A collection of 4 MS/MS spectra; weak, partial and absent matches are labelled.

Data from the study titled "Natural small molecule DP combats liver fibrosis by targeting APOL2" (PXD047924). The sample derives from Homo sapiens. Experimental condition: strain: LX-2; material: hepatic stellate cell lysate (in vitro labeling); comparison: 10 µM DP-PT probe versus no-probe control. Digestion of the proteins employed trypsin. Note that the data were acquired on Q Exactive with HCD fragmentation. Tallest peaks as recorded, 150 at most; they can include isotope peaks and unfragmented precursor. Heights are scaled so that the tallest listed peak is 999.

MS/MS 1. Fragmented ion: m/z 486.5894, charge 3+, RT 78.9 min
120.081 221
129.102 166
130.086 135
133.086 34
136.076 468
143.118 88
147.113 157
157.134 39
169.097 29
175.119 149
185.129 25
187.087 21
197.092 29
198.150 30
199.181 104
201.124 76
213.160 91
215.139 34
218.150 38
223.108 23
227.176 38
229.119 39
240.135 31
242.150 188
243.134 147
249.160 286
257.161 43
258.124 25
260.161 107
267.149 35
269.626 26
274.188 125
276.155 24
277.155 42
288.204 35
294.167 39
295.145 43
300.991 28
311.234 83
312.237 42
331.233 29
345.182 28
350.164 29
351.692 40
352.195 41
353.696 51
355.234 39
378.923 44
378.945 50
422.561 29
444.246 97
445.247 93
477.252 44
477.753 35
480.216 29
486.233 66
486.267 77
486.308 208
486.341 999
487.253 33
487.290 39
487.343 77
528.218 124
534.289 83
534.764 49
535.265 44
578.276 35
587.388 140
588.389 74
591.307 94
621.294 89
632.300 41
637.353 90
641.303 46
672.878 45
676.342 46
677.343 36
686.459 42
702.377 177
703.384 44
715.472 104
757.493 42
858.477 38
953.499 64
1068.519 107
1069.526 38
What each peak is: 147.113: y1 +K | 218.150: y2 +A | 953.499: y8 | 477.252: y8++ | 1068.519: y9 +D | 534.764: y9++ | 591.307: y10++ +I | 277.155: b2 +LY | 129.102: y1-H2O | 130.086: y1-NH3 | 201.124: y2-NH3 | 249.160: a2 | 136.076: Y immonium | 477.753: y8++ iso1 | 535.265: y9++ iso1 | 1069.526: y9 iso1
Match: LYIDSYEK[Methyl]DVAK, probability 15%; alternatively LYIDSYE[Methyl]KDVAK, probability 10%; alternatively LYIDSYEKD[Methyl]VAK, probability 10%

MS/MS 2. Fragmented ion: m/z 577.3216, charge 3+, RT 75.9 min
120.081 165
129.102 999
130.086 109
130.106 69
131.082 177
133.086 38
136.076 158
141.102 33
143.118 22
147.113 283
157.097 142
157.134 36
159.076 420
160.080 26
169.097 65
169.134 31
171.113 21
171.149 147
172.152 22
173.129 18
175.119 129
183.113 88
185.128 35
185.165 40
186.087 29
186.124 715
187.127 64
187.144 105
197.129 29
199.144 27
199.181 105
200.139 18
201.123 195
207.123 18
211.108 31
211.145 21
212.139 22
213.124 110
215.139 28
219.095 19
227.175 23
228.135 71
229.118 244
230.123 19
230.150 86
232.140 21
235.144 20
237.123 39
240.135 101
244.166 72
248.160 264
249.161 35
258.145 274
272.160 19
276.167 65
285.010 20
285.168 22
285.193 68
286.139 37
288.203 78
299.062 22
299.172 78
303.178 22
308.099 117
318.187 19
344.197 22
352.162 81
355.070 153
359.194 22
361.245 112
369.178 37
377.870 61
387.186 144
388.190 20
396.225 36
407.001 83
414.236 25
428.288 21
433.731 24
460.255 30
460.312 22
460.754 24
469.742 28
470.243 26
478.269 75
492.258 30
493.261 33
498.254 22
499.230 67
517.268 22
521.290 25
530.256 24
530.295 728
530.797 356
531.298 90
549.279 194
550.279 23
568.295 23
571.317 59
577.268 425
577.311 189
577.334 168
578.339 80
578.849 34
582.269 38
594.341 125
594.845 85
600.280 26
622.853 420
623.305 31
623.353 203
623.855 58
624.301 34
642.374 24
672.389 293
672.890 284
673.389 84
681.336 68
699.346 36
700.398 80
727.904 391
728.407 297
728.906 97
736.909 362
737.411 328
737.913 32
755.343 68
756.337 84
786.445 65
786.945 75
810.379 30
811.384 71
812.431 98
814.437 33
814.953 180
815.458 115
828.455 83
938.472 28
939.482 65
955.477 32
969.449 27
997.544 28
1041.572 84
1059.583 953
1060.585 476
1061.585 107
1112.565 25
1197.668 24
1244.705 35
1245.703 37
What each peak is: 147.113: y1 +K | 248.160: y2 +T | 361.245: y3 +L | 460.312: y4 +V | 1059.583: y9 | 530.295: y9++ | 594.341: y10++ +K | 1244.705: y11 +G | 622.853: y11++ | 672.389: y12++ +V | 736.909: y13++ +E | 786.445: y14++ +V | 814.953: y15++ +G | 159.076: b2 +TG | 258.145: b3 +V | 387.186: b4 +E | 129.102: y1-H2O | 130.086: y1-NH3 | 1041.572: y9-H2O | 521.290: y9-H2O++ | 727.904: y13-H2O++ | 240.135: b3-H2O | 369.178: b4-H2O | 131.082: a2 | 230.150: a3 | 359.194: a4 | 571.317: prec-H2O+++ | 157.097: internal-GV | 173.129: internal-TV-CO | 183.113: internal-TV-H2O | 186.124: internal-GK | 187.144: internal-LT-CO | 197.129: internal-LT-H2O | 201.123: internal-TV | 211.108: internal-VE-H2O | 215.139: internal-LT | 229.118: internal-VE | 285.193: internal-VGK | 286.139: internal-GVE | 352.162: internal-PTH[Oxidation] | 414.236: internal-EVGK | 499.230: internal-PTH[Oxidation]F | 600.280: internal-PTH[Oxidation]FT | 699.346: internal-PTH[Oxidation]FTV | 120.081: F immonium | 130.106: y1-H2O iso1 | 160.080: b2 iso1 | 187.127: internal-GK iso1 | 230.123: internal-VE iso1 | 388.190: b4 iso1 | 530.797: y9++ iso1 | 531.298: y9++ iso2 | 594.845: y10++ iso1 | 623.353: y11++ iso1 | 623.855: y11++ iso2 | 672.890: y12++ iso1 | 673.389: y12++ iso2 | 728.407: y13-H2O++ iso1 | 728.906: y13-H2O++ iso2 | 737.411: y13++ iso1 | 737.913: y13++ iso2 | 786.945: y14++ iso1 | 815.458: y15++ iso1 | 1060.585: y9 iso1 | 1061.585: y9 iso2 | 1245.703: y11 iso1
Match: TGVEVGKPTH[Oxidation]FTVLTK, probability 65%; alternatively TGVEVGKP[Oxidation]THFTVLTK, probability 10%

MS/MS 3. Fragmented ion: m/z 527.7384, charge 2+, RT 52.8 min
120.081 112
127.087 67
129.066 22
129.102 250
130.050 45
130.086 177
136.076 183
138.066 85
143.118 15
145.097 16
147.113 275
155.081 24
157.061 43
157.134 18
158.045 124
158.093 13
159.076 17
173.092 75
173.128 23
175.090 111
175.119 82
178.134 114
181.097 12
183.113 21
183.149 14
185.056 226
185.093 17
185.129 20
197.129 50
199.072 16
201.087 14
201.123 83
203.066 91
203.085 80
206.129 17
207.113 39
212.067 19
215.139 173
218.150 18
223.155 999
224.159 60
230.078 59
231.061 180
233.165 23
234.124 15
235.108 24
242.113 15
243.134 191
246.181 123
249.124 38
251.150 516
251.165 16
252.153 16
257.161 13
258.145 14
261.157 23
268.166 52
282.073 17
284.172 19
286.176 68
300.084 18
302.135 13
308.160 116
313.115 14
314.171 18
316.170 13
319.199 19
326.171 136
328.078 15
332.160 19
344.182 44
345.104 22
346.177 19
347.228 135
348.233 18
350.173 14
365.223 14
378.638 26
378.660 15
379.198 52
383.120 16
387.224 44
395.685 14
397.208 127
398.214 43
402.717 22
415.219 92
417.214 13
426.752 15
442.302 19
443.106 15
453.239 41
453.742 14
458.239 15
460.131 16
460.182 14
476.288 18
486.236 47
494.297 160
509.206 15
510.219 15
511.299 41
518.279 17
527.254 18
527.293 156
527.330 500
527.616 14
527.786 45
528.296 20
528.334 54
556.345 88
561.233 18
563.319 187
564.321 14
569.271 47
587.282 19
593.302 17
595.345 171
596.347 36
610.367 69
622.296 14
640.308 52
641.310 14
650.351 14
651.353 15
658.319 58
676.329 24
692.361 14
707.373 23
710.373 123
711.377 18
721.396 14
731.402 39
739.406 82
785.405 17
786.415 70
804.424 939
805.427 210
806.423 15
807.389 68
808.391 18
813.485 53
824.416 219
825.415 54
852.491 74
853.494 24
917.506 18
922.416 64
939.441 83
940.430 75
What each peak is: 147.113: y1 +K | 246.181: y2 +V | 347.228: y3 +T | 494.297: y4 +F | 595.345: y5 +T | 710.373: y6 +D | 824.416: y7 +N | 939.441: y8 +D | 231.061: b2 +N[Deamidated]D | 345.104: b3 +N | 460.131: b4 +D | 129.102: y1-H2O | 130.086: y1-NH3 | 476.288: y4-H2O | 692.361: y6-H2O | 807.389: y7-NH3 | 922.416: y8-NH3 | 328.078: b3-NH3 | 443.106: b4-NH3 | 203.066: a2 | 332.160: internal-TFT-H2O | 350.173: internal-TFT | 120.081: F immonium | 348.233: y3 iso1 | 596.347: y5 iso1 | 711.377: y6 iso1 | 808.391: y7-NH3 iso1 | 825.415: y7 iso1
Match: N[Deamidated]DNDTFTVK, probability 98%

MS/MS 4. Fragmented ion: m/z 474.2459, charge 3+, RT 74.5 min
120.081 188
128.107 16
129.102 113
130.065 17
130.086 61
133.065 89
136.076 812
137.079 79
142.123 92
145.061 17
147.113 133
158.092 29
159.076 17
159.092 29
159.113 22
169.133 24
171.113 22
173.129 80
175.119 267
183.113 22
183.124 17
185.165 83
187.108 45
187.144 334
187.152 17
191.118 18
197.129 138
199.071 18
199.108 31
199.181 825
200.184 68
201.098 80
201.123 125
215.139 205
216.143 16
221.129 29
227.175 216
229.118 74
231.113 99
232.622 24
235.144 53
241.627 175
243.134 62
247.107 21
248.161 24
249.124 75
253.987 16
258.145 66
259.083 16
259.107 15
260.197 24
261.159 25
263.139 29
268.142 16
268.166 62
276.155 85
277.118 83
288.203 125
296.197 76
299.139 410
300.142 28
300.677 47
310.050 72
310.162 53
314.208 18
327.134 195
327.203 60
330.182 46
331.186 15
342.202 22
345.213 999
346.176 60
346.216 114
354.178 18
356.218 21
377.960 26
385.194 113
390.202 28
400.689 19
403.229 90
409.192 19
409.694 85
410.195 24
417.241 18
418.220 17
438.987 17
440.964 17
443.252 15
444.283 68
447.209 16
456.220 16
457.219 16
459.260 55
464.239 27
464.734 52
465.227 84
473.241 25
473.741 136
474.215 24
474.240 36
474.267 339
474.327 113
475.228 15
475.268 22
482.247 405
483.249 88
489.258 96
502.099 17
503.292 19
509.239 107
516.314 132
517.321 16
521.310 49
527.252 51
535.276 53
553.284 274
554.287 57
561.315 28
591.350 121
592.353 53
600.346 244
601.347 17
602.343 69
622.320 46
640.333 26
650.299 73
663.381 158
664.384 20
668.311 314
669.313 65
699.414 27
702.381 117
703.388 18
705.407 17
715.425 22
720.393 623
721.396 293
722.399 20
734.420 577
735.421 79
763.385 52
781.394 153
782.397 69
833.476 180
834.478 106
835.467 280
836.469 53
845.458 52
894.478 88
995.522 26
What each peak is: 175.119: y1 +R | 385.194: y3 +GH[Oxidation] | 482.247: y4 +P | 241.627: y4++ | 553.284: y5 +A | 668.311: y6 +D | 781.394: y7 +I | 894.478: y8 +I | 995.522: y9 +T | 327.134: b2 +YY | 527.252: b4 +VT | 640.333: b5 +I | 158.092: y1-NH3 | 310.162: y2-H2O | 464.239: y4-H2O | 650.299: y6-H2O | 763.385: y7-H2O | 489.258: y9-H2O++ | 509.239: b4-H2O | 622.320: b5-H2O | 299.139: a2 | 296.197: internal-VTI-H2O | 314.208: internal-VTI | 342.202: internal-IID | 443.252: internal-TIID | 136.076: Y immonium | 137.079: Y immonium iso1 | 300.142: a2 iso1 | 483.249: y4 iso1 | 554.287: y5 iso1 | 669.313: y6 iso1 | 782.397: y7 iso1
Match: YYVTIIDAPGH[Oxidation]R, probability 70%